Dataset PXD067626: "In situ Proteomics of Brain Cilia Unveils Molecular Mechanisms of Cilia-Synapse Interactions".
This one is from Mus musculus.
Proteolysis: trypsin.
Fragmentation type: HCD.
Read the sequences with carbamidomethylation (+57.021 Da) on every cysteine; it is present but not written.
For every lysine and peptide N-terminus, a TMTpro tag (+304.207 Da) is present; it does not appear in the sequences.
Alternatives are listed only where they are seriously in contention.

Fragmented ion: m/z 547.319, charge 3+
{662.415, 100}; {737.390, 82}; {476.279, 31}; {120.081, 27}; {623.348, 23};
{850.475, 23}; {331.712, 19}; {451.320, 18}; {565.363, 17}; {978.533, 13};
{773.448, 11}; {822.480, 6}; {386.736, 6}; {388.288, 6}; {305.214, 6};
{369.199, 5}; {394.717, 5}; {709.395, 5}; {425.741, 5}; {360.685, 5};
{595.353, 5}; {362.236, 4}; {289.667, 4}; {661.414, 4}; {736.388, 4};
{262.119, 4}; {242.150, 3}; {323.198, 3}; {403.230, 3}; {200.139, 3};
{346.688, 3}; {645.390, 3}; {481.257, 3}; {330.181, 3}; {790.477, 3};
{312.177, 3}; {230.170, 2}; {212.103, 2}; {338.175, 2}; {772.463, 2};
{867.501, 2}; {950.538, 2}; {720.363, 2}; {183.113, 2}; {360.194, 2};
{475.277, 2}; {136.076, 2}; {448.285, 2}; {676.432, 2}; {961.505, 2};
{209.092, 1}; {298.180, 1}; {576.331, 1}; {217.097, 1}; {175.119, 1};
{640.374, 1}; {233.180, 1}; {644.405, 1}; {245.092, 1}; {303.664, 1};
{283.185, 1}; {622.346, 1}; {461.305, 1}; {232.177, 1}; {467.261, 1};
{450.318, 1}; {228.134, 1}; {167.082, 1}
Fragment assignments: 451.320 -> y1 | 565.363 -> y2 | 283.185 -> y2 2+ | 662.415 -> y3 | 331.712 -> y3 2+ | 790.477 -> y4 | 362.236 -> b1 | 476.279 -> b2 | 623.348 -> b3 | 737.390 -> b4 | 850.475 -> b5 | 978.533 -> b6 | 644.405 -> y3-H2O | 645.390 -> y3-NH3 | 323.198 -> y3-NH3 2+ | 772.463 -> y4-H2O | 773.448 -> y4-NH3 | 720.363 -> b4-NH3 | 961.505 -> b6-NH3 | 448.285 -> a2 | 595.353 -> a3 | 709.395 -> a4 | 822.480 -> a5 | 950.538 -> a6 | 200.139 -> internal NI-CO | 212.103 -> internal PN | 228.134 -> internal NI | 242.150 -> internal IQ | 262.119 -> internal NF | 120.081 -> Imm-F | 305.214 -> tag ion
Peptide call: GNFNIQPNK
Posterior probability: 99%
Bond coverage: 8 of 8
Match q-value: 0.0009
Protein: NADH-cytochrome b5 reductase 1 (Cyb5r1, Q9DB73)
Position in protein: 159-167
Measured neutral mass: 1638.935 Da
Stretches of unproven order: none